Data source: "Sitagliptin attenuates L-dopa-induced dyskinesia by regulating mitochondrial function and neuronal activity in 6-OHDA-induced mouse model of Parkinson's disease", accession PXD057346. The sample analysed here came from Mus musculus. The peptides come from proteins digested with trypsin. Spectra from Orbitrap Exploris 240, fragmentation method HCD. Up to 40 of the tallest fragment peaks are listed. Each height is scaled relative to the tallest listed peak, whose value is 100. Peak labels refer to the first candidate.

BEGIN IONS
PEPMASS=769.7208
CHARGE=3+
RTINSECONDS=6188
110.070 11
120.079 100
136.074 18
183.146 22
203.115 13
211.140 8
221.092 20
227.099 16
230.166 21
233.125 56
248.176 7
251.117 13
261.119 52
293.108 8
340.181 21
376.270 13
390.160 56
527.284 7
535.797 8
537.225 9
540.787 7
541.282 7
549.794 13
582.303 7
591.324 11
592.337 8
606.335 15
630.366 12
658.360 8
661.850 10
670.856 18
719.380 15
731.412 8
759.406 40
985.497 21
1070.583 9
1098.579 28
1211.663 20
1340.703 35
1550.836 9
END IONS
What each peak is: 120.079 (immonium F) | 136.074 (immonium Y) | 183.146 (int(PI-CO)) | 211.140 (int(PI)) | 221.092 (y2) | 227.099 (int(EP)) | 230.166 (cleaved tag) | 233.125 (int(PY-CO)) | 261.119 (int(PY)) | 293.108 (int(YE)) | 340.181 (int(PEL)) | 390.160 (int(PYE)) | 537.225 (int(PYEF)) | 540.787 (b8-H2O++) | 541.282 (b8-NH3++) | 549.794 (b8++) | 582.303 (int(PELLE)) | 606.335 (b9++) | 630.366 (b4) | 658.360 (int(NGK[TMT6plex]E)) | 661.850 (b10-H2O++) | 670.856 (b10++) | 719.380 (b11++) | 731.412 (a5) | 759.406 (b5) | 985.497 (b7) | 1070.583 (a8) | 1098.579 (b8) | 1211.663 (b9) | 1340.703 (b10) | 1550.836 (b12)
Suggested sequence: TNGK[TMT6plex]EPELLEPIPYEFMA
Assignment confidence: 99%
Mods: a TMT 6/10/11-plex tag on K4; Formula: C103[13C]4H164N21[15N]O32S; Error: -13.1 ppm; Cleavages seen: 9 of 17; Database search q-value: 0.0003; Protein match: Large ribosomal subunit protein eL21 (Rpl21, O09167); Order not shown by the fragments: T1-K4, P6-E7, P13-F16, M17-A18